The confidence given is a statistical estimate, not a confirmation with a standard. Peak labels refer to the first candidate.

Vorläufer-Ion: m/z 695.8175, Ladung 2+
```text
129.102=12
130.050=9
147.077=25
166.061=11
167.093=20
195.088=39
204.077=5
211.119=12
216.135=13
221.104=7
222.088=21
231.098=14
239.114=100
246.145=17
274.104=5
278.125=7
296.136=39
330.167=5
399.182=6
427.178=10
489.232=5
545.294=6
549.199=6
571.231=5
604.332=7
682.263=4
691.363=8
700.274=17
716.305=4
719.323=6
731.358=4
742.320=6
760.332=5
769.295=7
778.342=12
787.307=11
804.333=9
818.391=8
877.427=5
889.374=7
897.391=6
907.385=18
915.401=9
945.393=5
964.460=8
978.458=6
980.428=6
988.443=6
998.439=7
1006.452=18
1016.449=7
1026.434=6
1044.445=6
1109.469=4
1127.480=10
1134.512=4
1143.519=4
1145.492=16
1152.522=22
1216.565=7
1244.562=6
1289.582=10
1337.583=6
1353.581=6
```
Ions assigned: 147.077: y1 +Q; 246.145: y2 +V; 604.332: y5 +KTE; 691.363: y6 +S; 877.427: y8 +GE; 964.460: y9 +S; 1152.522: y11 +GM; 1289.582: y12 +H; 239.114: b2 +TH; 296.136: b3 +G; 427.178: b4 +M; 571.231: b6 +SG; 700.274: b7 +E; 787.307: b8 +S; 915.401: b9 +K; 1016.449: b10 +T; 1145.492: b11 +E; 1244.562: b12 +V; 130.050: y1-NH3; 1134.512: y11-H2O; 221.104: b2-H2O; 278.125: b3-H2O; 682.263: b7-H2O; 769.295: b8-H2O; 897.391: b9-H2O; 998.439: b10-H2O; 1127.480: b11-H2O; 211.119: a2; 399.182: a4; 1216.565: a12; 167.093: internal-HG-CO; 195.088: internal-HG; 216.135: internal-SK; 231.098: internal-TE; 274.104: internal-SGE; 330.167: internal-TEV
Peptide call: THGMSGESKTEVQ [near certain]
Mods: none
Bonds covered: 12 of 12
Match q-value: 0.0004
Taxon: Caenorhabditis elegans
Precursor neutral mass: 1389.620 Da
Cleavage: one end was not made by the enzyme

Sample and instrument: This sample is of Caenorhabditis elegans origin. The sample: strain: syp-4::ha(ie29); gfp::cosa-1(meIs8); genotype: HA-tagged SYP-4, GFP-tagged COSA-1; material: meiotic nuclei from germline; time: young adult (48 hours after L1); medium: peptone-enriched nematode growth medium with E. coli OP50; treatment: bait: anti-HA antibody (SYP-4::HA); extract: anti-HA immunoprecipitation, in-gel digestion. The digesting enzyme was chymotrypsin.